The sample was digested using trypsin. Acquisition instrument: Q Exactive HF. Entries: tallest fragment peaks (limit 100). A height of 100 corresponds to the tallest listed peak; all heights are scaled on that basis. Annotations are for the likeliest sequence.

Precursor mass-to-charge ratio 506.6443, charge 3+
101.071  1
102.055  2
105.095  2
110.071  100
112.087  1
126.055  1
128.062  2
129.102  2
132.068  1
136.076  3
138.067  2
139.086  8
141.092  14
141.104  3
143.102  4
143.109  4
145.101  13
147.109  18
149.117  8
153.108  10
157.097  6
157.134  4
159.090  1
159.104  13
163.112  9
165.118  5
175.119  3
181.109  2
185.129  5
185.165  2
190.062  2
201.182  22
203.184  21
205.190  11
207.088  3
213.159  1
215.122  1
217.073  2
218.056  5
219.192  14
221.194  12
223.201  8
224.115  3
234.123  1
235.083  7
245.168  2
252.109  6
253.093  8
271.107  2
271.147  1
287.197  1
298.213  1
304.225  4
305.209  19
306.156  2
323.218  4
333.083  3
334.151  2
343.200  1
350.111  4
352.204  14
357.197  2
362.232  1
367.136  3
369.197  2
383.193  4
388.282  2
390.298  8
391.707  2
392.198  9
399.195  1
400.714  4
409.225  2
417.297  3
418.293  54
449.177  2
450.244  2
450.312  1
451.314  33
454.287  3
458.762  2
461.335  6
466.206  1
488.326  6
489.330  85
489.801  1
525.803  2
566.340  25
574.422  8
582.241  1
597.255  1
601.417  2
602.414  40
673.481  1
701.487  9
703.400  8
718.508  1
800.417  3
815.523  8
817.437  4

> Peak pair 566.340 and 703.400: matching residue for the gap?
Delta = 137.060; match: histidine (H) (residue mass 137.059).

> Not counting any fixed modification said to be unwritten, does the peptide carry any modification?
Yes (an iTRAQ 8-plex tag on the N-terminus and an iTRAQ 8-plex tag on K8).

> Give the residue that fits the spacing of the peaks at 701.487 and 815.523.
Observed difference: 114.036. Matching residue: asparagine (N). Residue mass: 114.043.

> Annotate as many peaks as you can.
451.314: y_1 +K[iTRAQ8plex]
566.340: y_2 +D
703.400: y_3 +H
352.204: y_3++
817.437: y_4 +N
409.225: y_4++
458.762: y_5++ +V
418.293: b_1 +[iTRAQ8plex]-I
489.330: b_2 +A
602.414: b_3 +I
701.487: b_4 +V
815.523: b_5 +N
343.200: y_3-H2O++
800.417: y_4-NH3
400.714: y_4-NH3++
450.244: y_5-NH3++
390.298: a_1
461.335: a_2
574.422: a_3
185.165: internal-IV-CO
213.159: internal-IV
224.115: internal-NH-CO
252.109: internal-NH
253.093: internal-HD
367.136: internal-NHD
110.071: imm H
305.209: whole tag

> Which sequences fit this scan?
[iTRAQ8plex]-IAIVNHDK[iTRAQ8plex]
Posterior probability: 99%

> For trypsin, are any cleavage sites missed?
Missed sites: 0.